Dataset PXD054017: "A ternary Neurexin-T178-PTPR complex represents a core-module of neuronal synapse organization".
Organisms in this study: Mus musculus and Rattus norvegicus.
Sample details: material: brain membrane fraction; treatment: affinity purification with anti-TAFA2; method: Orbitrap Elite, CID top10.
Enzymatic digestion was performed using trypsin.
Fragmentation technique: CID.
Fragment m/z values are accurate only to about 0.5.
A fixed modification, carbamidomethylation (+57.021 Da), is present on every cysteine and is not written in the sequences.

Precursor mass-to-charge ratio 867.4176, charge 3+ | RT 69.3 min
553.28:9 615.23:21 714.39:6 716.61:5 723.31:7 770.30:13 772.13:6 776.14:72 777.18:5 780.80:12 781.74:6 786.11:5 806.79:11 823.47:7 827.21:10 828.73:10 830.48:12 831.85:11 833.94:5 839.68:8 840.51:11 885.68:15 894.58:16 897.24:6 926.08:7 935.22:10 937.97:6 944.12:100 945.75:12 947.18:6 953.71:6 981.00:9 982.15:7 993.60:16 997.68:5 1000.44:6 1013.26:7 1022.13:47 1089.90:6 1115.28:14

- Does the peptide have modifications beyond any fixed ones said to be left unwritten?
  Yes: cyclisation to pyroglutamate on the N-terminus.

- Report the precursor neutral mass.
  In daltons, 2599.231, from (m/z − 1.00728) × 3.

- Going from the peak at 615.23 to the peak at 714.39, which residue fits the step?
  Difference 99.16, in line with valine (V) (residue mass 99.07).

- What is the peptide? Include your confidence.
  [-17.0265]-QYPWGVVQVENENHCDFVKLR
Match confidence: confident

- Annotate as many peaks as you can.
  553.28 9 unassigned
615.23 21 b5
714.39 6 b6
716.61 5 y11^2
723.31 7 unassigned
770.30 13 unassigned
772.13 6 unassigned
776.14 72 y19^3
777.18 5 unassigned
780.80 12 y12^2
781.74 6 unassigned
786.11 5 unassigned
806.79 11 unassigned
823.47 7 unassigned
827.21 10 unassigned
828.73 10 unassigned
830.48 12 y13^2 or y20^3
831.85 11 unassigned
833.94 5 unassigned
839.68 8 unassigned
840.51 11 unassigned
885.68 15 unassigned
894.58 16 y14^2
897.24 6 unassigned
926.08 7 unassigned
935.22 10 unassigned
937.97 6 unassigned
944.12 100 y15^2
945.75 12 unassigned
947.18 6 unassigned
953.71 6 unassigned
981.00 9 unassigned
982.15 7 unassigned
993.60 16 y16^2
997.68 5 unassigned
1000.44 6 unassigned
1013.26 7 unassigned
1022.13 47 y17^2
1089.90 6 unassigned
1115.28 14 y18^2

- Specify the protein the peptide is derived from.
  Septin-8 (Septin8, Q8CHH9, Mus musculus), residues 257 to 277; it is shared, with other genes numbering 3.

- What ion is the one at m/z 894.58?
  The peak at m/z 894.58 is y14^2: the last 14 residues (QVENENHCDFVKLR), charge 2+.

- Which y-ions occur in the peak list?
  y11, y12, y14, y15, y16, y17, y18 and y19.